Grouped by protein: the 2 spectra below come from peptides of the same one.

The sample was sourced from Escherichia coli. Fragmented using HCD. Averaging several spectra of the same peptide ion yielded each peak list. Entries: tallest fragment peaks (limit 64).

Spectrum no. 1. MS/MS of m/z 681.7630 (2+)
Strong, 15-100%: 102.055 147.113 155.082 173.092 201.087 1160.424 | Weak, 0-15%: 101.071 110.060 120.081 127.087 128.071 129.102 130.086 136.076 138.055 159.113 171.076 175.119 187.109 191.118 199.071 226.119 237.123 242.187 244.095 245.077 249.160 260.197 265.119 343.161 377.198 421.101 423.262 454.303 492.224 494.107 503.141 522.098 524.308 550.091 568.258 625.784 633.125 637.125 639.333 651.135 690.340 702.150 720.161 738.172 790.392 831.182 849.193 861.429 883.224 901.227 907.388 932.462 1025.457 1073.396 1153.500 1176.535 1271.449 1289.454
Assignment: AESCDDCDTYLK [almost certain, 99%]
Identified fragments:
147.113 → y_1
260.197 → y_2
423.262 → y_3
524.308 → y_4
639.333 → y_5
201.087 → b_2
129.102 → y_1-18
130.086 → y_1-17
242.187 → y_2-18
173.092 → a_2
421.101 → internal SCDD
102.055 → imm E
136.076 → imm Y

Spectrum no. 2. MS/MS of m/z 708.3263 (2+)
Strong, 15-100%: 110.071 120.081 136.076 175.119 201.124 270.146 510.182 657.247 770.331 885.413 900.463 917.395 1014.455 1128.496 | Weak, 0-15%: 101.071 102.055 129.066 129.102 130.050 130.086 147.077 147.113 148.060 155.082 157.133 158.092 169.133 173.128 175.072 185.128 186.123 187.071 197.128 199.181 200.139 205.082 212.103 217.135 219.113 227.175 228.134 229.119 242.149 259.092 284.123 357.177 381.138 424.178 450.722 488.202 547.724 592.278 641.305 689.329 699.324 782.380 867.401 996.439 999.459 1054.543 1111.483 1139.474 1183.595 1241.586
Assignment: SSINPFLFPGEGE with a sodium ion in place of a proton (+21.982 Da); the site is not settled [almost certain, 99%]
Identified fragments:
148.060 → y_1
205.082 → y_2
510.182 → y_5
657.247 → y_6
770.331 → y_7
917.395 → y_8
1014.455 → y_9
1128.496 → y_10
1241.586 → y_11
175.072 → b_2
130.050 → y_1-18
187.071 → y_2-18
996.439 → y_9-18
270.146 → b_3-18
147.077 → a_2
699.324 → precursor-18^2
155.082 → internal PG
173.128 → internal SI-28
200.139 → internal IN-28
201.124 → internal SI
212.103 → internal NP
228.134 → internal IN
102.055 → imm E
120.081 → imm F

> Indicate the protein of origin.
Protein FdhE (fdhE, P13024).

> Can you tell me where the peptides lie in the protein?
AESCDDCDTYLK (252-263), SSINPFLFPGEGE (297-309).

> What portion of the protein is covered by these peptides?
Together they cover 25 out of 309 residues (8%).